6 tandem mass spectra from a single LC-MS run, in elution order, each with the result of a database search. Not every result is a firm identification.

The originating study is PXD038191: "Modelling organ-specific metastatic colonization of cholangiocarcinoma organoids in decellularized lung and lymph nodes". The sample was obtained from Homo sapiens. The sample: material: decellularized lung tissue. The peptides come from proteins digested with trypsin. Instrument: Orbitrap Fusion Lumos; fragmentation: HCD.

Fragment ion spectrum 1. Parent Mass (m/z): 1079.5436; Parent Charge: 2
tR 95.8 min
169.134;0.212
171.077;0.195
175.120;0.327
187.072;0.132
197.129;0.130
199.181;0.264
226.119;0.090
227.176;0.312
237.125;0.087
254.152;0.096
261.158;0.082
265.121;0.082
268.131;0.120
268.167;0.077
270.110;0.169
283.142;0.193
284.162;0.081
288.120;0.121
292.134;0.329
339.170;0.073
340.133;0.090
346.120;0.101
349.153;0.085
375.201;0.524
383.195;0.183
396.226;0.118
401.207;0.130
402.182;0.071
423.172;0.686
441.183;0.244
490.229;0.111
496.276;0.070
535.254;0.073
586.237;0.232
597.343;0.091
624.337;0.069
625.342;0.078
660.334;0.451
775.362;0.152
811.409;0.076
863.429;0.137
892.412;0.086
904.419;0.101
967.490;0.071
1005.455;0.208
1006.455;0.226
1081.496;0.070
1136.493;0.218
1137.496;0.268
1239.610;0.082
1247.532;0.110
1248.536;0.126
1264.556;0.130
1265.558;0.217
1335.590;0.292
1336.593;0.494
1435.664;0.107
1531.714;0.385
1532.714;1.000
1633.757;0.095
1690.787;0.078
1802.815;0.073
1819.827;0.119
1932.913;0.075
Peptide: ILLQGTPVAQ(deam)MTEDAVDAER
ID confidence: weak, 55%
Runners-up: ILLQ(deam)GTPVAQMTEDAVDAER (very weak, 15%); other (very weak, 30%)
Too few site-determining ions to place the modification firmly.
Marked peaks under the best match:
169.134;0.212 = n/a
171.077;0.195 = n/a
175.120;0.327 = y1
187.072;0.132 = n/a
197.129;0.130 = n/a
199.181;0.264 = a2
226.119;0.090 = n/a
227.176;0.312 = b2
237.125;0.087 = n/a
254.152;0.096 = n/a
261.158;0.082 = n/a
265.121;0.082 = n/a
268.131;0.120 = n/a
268.167;0.077 = internal PVA
270.110;0.169 = n/a
283.142;0.193 = n/a
284.162;0.081 = n/a
288.120;0.121 = n/a
292.134;0.329 = n/a
339.170;0.073 = n/a
340.133;0.090 = n/a
346.120;0.101 = n/a
349.153;0.085 = n/a
375.201;0.524 = y3
383.195;0.183 = n/a
396.226;0.118 = n/a
401.207;0.130 = n/a
402.182;0.071 = n/a
423.172;0.686 = n/a
441.183;0.244 = n/a
490.229;0.111 = y4
496.276;0.070 = n/a
535.254;0.073 = n/a
586.237;0.232 = n/a
597.343;0.091 = n/a
624.337;0.069 = n/a
625.342;0.078 = n/a
660.334;0.451 = y6
775.362;0.152 = y7
811.409;0.076 = n/a
863.429;0.137 = n/a
892.412;0.086 = n/a
904.419;0.101 = y8
967.490;0.071 = n/a
1005.455;0.208 = y9
1006.455;0.226 = y9 M+1
1081.496;0.070 = n/a
1136.493;0.218 = y10
1137.496;0.268 = y10 M+1
1239.610;0.082 = n/a
1247.532;0.110 = y11-H2O
1248.536;0.126 = y11-NH3
1264.556;0.130 = n/a
1265.558;0.217 = y11
1335.590;0.292 = n/a
1336.593;0.494 = y12
1435.664;0.107 = y13
1531.714;0.385 = n/a
1532.714;1.000 = y14
1633.757;0.095 = y15
1690.787;0.078 = y16
1802.815;0.073 = n/a
1819.827;0.119 = n/a
1932.913;0.075 = n/a

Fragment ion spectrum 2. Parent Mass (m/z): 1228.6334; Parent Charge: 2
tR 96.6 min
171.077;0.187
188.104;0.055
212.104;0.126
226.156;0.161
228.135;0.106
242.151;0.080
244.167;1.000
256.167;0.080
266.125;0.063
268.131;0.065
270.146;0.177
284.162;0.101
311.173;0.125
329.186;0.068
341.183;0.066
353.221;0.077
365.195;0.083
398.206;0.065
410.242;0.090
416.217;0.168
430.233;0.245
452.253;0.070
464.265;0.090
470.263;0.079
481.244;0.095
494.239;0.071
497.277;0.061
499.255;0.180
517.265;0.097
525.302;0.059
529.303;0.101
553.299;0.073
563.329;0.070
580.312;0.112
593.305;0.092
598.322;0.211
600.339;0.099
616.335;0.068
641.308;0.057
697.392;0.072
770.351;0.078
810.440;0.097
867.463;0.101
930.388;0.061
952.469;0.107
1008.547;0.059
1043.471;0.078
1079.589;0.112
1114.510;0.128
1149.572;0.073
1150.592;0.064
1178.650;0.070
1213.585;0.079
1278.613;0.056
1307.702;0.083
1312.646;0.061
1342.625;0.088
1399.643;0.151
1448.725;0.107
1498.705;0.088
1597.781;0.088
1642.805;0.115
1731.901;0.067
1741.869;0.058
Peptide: TSVQTVVVGHAVEFEC(cam)LALGDPK
ID confidence: very strong, 99%
Marked peaks:
171.077;0.187 = b2-H2O
188.104;0.055 = n/a
212.104;0.126 = n/a
226.156;0.161 = y2-H2O
228.135;0.106 = internal VQ
242.151;0.080 = internal ALG
244.167;1.000 = y2
256.167;0.080 = internal VVG
266.125;0.063 = internal GHA
268.131;0.065 = n/a
270.146;0.177 = b3-H2O
284.162;0.101 = n/a
311.173;0.125 = internal VQT-H2O
329.186;0.068 = internal VQT
341.183;0.066 = y3-H2O
353.221;0.077 = n/a
365.195;0.083 = internal VGHA
398.206;0.065 = b4-H2O
410.242;0.090 = n/a
416.217;0.168 = b4
430.233;0.245 = n/a
452.253;0.070 = n/a
464.265;0.090 = n/a
470.263;0.079 = n/a
481.244;0.095 = n/a
494.239;0.071 = n/a
497.277;0.061 = n/a
499.255;0.180 = b5-H2O
517.265;0.097 = b5
525.302;0.059 = n/a
529.303;0.101 = y5
553.299;0.073 = n/a
563.329;0.070 = n/a
580.312;0.112 = n/a
593.305;0.092 = n/a
598.322;0.211 = b6-H2O
600.339;0.099 = y6
616.335;0.068 = b6
641.308;0.057 = n/a
697.392;0.072 = b7-H2O
770.351;0.078 = n/a
810.440;0.097 = n/a
867.463;0.101 = n/a
930.388;0.061 = n/a
952.469;0.107 = n/a
1008.547;0.059 = b10
1043.471;0.078 = n/a
1079.589;0.112 = b11
1114.510;0.128 = n/a
1149.572;0.073 = y10
1150.592;0.064 = n/a
1178.650;0.070 = b12
1213.585;0.079 = n/a
1278.613;0.056 = y11
1307.702;0.083 = b13
1312.646;0.061 = n/a
1342.625;0.088 = n/a
1399.643;0.151 = n/a
1448.725;0.107 = y13
1498.705;0.088 = n/a
1597.781;0.088 = n/a
1642.805;0.115 = y15
1731.901;0.067 = n/a
1741.869;0.058 = y16

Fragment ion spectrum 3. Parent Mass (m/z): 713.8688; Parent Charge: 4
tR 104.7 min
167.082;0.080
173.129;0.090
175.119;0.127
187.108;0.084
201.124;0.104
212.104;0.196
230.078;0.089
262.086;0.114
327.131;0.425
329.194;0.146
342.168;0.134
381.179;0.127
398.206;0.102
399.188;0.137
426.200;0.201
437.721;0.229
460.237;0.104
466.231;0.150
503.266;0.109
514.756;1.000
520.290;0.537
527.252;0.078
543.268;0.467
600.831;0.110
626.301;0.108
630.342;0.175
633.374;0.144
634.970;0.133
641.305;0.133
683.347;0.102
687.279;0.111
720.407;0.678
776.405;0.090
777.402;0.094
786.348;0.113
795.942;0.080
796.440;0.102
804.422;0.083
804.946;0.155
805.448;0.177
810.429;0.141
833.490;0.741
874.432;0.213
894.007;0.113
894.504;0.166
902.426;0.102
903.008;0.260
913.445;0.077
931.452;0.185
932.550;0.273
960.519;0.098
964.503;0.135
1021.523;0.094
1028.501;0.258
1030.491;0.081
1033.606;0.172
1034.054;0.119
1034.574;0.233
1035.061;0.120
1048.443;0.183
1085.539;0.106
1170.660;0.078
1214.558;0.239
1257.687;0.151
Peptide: PNDVTC(cam)VFDPVHTISHTVISLPTFR
ID confidence: very strong, 99%
Marked peaks:
167.082;0.080 = n/a
173.129;0.090 = internal VT-CO
175.119;0.127 = y1
187.108;0.084 = n/a
201.124;0.104 = internal VT
212.104;0.196 = b2
230.078;0.089 = internal ND
262.086;0.114 = internal TC(cam)
327.131;0.425 = b3
329.194;0.146 = n/a
342.168;0.134 = n/a
381.179;0.127 = n/a
398.206;0.102 = a4
399.188;0.137 = n/a
426.200;0.201 = b4
437.721;0.229 = n/a
460.237;0.104 = n/a
466.231;0.150 = n/a
503.266;0.109 = y4-NH3
514.756;1.000 = n/a
520.290;0.537 = y4
527.252;0.078 = b5
543.268;0.467 = n/a
600.831;0.110 = n/a
626.301;0.108 = n/a
630.342;0.175 = n/a
633.374;0.144 = y5
634.970;0.133 = n/a
641.305;0.133 = n/a
683.347;0.102 = n/a
687.279;0.111 = b6
720.407;0.678 = y6
776.405;0.090 = n/a
777.402;0.094 = n/a
786.348;0.113 = b7
795.942;0.080 = y14-H2O^2
796.440;0.102 = y14-NH3^2
804.422;0.083 = n/a
804.946;0.155 = y14^2
805.448;0.177 = y14^2 M+1
810.429;0.141 = n/a
833.490;0.741 = y7
874.432;0.213 = n/a
894.007;0.113 = y16-H2O^2
894.504;0.166 = y16-NH3^2
902.426;0.102 = n/a
903.008;0.260 = y16^2
913.445;0.077 = n/a
931.452;0.185 = n/a
932.550;0.273 = y8
960.519;0.098 = y17^2
964.503;0.135 = n/a
1021.523;0.094 = n/a
1028.501;0.258 = n/a
1030.491;0.081 = n/a
1033.606;0.172 = y9
1034.054;0.119 = y18^2
1034.574;0.233 = n/a
1035.061;0.120 = n/a
1048.443;0.183 = b9
1085.539;0.106 = n/a
1170.660;0.078 = y10
1214.558;0.239 = n/a
1257.687;0.151 = y11

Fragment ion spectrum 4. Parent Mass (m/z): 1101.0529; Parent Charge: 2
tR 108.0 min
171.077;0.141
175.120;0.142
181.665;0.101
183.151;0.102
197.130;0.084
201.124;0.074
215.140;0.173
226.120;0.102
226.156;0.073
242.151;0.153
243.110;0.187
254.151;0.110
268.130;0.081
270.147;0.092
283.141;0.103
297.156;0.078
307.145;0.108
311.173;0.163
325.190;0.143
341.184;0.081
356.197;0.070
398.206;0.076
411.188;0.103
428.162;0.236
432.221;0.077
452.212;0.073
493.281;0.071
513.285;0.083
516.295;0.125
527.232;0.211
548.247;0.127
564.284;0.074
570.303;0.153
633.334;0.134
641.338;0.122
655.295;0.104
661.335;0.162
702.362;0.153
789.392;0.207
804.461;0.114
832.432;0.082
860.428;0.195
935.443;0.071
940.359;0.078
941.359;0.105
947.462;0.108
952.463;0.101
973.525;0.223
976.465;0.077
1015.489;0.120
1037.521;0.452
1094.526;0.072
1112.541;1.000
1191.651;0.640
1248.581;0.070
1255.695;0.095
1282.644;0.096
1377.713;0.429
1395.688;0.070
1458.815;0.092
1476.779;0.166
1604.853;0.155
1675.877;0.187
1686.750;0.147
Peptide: GGQLSFTDLGLPPTDHLQASF
ID confidence: strong, 90%
Marked peaks:
171.077;0.141 = n/a
175.120;0.142 = n/a
181.665;0.101 = n/a
183.151;0.102 = n/a
197.130;0.084 = n/a
201.124;0.074 = n/a
215.140;0.173 = n/a
226.120;0.102 = n/a
226.156;0.073 = n/a
242.151;0.153 = n/a
243.110;0.187 = b3
254.151;0.110 = n/a
268.130;0.081 = n/a
270.147;0.092 = n/a
283.141;0.103 = n/a
297.156;0.078 = n/a
307.145;0.108 = n/a
311.173;0.163 = n/a
325.190;0.143 = n/a
341.184;0.081 = n/a
356.197;0.070 = b4
398.206;0.076 = n/a
411.188;0.103 = internal PPTD
428.162;0.236 = n/a
432.221;0.077 = n/a
452.212;0.073 = y4
493.281;0.071 = n/a
513.285;0.083 = n/a
516.295;0.125 = n/a
527.232;0.211 = n/a
548.247;0.127 = internal PPTDH
564.284;0.074 = internal PTDHL
570.303;0.153 = n/a
633.334;0.134 = n/a
641.338;0.122 = n/a
655.295;0.104 = n/a
661.335;0.162 = internal PPTDHL
702.362;0.153 = y6
789.392;0.207 = n/a
804.461;0.114 = n/a
832.432;0.082 = n/a
860.428;0.195 = n/a
935.443;0.071 = n/a
940.359;0.078 = n/a
941.359;0.105 = n/a
947.462;0.108 = n/a
952.463;0.101 = n/a
973.525;0.223 = n/a
976.465;0.077 = b10
1015.489;0.120 = y9
1037.521;0.452 = n/a
1094.526;0.072 = y10-H2O
1112.541;1.000 = y10
1191.651;0.640 = n/a
1248.581;0.070 = n/a
1255.695;0.095 = n/a
1282.644;0.096 = y12
1377.713;0.429 = y13-H2O
1395.688;0.070 = n/a
1458.815;0.092 = n/a
1476.779;0.166 = n/a
1604.853;0.155 = n/a
1675.877;0.187 = n/a
1686.750;0.147 = n/a

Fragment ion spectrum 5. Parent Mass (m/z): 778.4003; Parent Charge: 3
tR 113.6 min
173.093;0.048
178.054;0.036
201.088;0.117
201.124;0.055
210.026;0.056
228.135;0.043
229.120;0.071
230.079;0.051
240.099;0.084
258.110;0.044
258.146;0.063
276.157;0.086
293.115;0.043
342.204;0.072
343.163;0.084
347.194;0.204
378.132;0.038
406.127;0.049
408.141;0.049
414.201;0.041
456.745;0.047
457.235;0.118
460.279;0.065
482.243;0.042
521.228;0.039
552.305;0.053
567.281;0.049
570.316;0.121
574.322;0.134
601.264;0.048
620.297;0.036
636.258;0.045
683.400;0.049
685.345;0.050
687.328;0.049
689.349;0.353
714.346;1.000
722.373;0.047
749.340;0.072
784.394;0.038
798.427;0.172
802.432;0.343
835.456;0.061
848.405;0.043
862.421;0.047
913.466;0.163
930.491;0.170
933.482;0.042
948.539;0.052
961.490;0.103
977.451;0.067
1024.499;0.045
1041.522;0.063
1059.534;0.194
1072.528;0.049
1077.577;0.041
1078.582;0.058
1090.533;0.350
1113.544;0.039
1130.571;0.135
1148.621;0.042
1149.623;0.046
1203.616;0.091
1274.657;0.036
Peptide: LN(deam)LLDLDYELAEQLDNIAEK
ID confidence: strong, 95%
Marked peaks:
173.093;0.048 = internal AE-CO
178.054;0.036 = n/a
201.088;0.117 = internal AE
201.124;0.055 = a2
210.026;0.056 = n/a
228.135;0.043 = internal NI
229.120;0.071 = b2
230.079;0.051 = internal DN
240.099;0.084 = internal EQ-H2O
258.110;0.044 = internal EQ
258.146;0.063 = y2-H2O
276.157;0.086 = y2
293.115;0.043 = internal YE
342.204;0.072 = b3
343.163;0.084 = internal LDN
347.194;0.204 = y3
378.132;0.038 = n/a
406.127;0.049 = n/a
408.141;0.049 = internal DYE
414.201;0.041 = internal DNIA
456.745;0.047 = y8-H2O^2
457.235;0.118 = y8-NH3^2
460.279;0.065 = y4
482.243;0.042 = n/a
521.228;0.039 = internal LDYE
552.305;0.053 = b5-H2O
567.281;0.049 = n/a
570.316;0.121 = b5
574.322;0.134 = y5
601.264;0.048 = n/a
620.297;0.036 = n/a
636.258;0.045 = n/a
683.400;0.049 = b6
685.345;0.050 = n/a
687.328;0.049 = n/a
689.349;0.353 = y6
714.346;1.000 = n/a
722.373;0.047 = n/a
749.340;0.072 = n/a
784.394;0.038 = n/a
798.427;0.172 = b7
802.432;0.343 = y7
835.456;0.061 = n/a
848.405;0.043 = n/a
862.421;0.047 = n/a
913.466;0.163 = y8-NH3
930.491;0.170 = y8
933.482;0.042 = n/a
948.539;0.052 = n/a
961.490;0.103 = b8
977.451;0.067 = n/a
1024.499;0.045 = n/a
1041.522;0.063 = y9-H2O
1059.534;0.194 = y9
1072.528;0.049 = b9-H2O
1077.577;0.041 = n/a
1078.582;0.058 = n/a
1090.533;0.350 = b9
1113.544;0.039 = y10-NH3
1130.571;0.135 = y10
1148.621;0.042 = n/a
1149.623;0.046 = n/a
1203.616;0.091 = b10
1274.657;0.036 = b11

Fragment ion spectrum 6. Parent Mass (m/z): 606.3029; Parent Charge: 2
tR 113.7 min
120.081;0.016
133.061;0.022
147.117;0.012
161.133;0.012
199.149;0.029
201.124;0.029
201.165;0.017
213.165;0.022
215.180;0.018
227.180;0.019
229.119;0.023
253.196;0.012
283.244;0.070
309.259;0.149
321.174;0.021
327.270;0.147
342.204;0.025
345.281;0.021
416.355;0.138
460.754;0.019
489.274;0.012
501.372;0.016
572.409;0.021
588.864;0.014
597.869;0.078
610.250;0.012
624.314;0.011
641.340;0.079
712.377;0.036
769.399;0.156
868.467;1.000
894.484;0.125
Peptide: DILFLFDGSAN
ID confidence: moderate, 80%
Runners-up: other (very weak, 20%)
Marked peaks:
120.081;0.016 = F immonium
133.061;0.022 = y1
147.117;0.012 = n/a
161.133;0.012 = n/a
199.149;0.029 = n/a
201.124;0.029 = a2
201.165;0.017 = n/a
213.165;0.022 = n/a
215.180;0.018 = n/a
227.180;0.019 = n/a
229.119;0.023 = b2
253.196;0.012 = n/a
283.244;0.070 = n/a
309.259;0.149 = n/a
321.174;0.021 = n/a
327.270;0.147 = n/a
342.204;0.025 = b3
345.281;0.021 = n/a
416.355;0.138 = n/a
460.754;0.019 = n/a
489.274;0.012 = b4
501.372;0.016 = n/a
572.409;0.021 = n/a
588.864;0.014 = n/a
597.869;0.078 = n/a
610.250;0.012 = y6
624.314;0.011 = n/a
641.340;0.079 = n/a
712.377;0.036 = n/a
769.399;0.156 = n/a
868.467;1.000 = n/a
894.484;0.125 = n/a